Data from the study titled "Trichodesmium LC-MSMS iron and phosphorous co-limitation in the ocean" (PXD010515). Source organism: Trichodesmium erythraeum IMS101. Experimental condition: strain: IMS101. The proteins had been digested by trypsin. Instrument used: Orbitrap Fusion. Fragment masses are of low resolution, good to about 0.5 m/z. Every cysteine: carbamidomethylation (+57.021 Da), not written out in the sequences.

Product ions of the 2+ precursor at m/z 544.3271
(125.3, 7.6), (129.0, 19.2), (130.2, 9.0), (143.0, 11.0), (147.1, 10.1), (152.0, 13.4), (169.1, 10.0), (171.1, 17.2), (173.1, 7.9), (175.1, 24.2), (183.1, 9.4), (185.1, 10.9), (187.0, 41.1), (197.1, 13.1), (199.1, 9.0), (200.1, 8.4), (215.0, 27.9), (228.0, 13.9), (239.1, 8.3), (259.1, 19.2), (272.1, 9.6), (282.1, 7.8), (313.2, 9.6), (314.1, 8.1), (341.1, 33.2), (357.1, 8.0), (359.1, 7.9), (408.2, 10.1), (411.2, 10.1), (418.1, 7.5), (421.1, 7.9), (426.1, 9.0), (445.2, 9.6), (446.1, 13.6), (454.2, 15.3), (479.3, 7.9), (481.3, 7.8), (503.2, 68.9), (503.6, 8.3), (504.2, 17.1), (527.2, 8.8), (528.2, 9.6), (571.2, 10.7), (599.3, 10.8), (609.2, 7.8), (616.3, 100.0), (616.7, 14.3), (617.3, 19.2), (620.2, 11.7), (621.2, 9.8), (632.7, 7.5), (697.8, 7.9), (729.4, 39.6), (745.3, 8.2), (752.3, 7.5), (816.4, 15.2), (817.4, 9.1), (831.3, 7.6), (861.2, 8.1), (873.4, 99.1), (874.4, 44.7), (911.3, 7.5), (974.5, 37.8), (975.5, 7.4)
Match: LTGSILGGITR (secure, 99%)
PTMs: none; Calculated mass: 1086.6397 Da; Error: -0.1 ppm; Backbone bonds with an ion: 8 of 10; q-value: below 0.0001; Protein match: branched-chain-amino-acid transaminase (Tery_0889, Q117N4); Location: 251-261; Protein's organism: Trichodesmium erythraeum
Assigned peaks:
616.3	y6+
873.4	y9+
503.2	y5+
874.4	y9+ 13C
187.0	a2+
729.4	y7+
974.5	y10+
341.1	b4-H2O+
215.0	b2+
175.1	y1+
454.2	b5-H2O+
816.4	y8+
446.1	y4+
197.1	b2-H2O+
599.3	y6-NH3+
272.1	b3+
817.4	y8+ 13C
359.1	b4+
975.5	y10+ 13C